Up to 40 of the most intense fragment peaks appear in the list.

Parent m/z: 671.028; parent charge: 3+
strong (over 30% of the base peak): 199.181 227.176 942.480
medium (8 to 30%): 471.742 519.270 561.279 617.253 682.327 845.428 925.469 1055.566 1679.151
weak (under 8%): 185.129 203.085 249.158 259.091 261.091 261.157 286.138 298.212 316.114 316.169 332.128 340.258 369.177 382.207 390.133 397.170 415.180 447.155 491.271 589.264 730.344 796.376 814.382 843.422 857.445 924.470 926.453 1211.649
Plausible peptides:
#1 ILIAMEEGVIPGNLHYNK, 99%
Theoretical neutral mass: 2010.0608 Da
Share of listed intensity explained: 83%
Bond coverage: 9 of 17
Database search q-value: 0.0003
Annotated peaks:
- y2 +NK, 261.157
- y4 +HY, 561.279
- y7 +GNL, 845.428
- y8 +P, 942.480
- y8++, 471.742
- y9 +I, 1055.566
- y11 +GV, 1211.649
- b2 +IL, 227.176
- b3 +I, 340.258
- b8, 857.445
- b17-NH3++, 924.470
- a2, 199.181
- int IA, 185.129
- int AM, 203.085
- int EE, 259.091
- int ME, 261.091
- int EGV, 286.138
- int LIA, 298.212
- int EEG, 316.114
- int IAM, 316.169
- int AME, 332.128
- int IPGN, 382.207
- int MEE, 390.133
- int EEGV, 415.180
- int MEEG, 447.155
- int PGNLH, 519.270
- int PGNLHY, 682.327

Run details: The sample under study is from Drosophila melanogaster. Sample conditions: material: flight muscle. The proteins underwent trypsin digestion. Instrument: Q Exactive HF, HCD.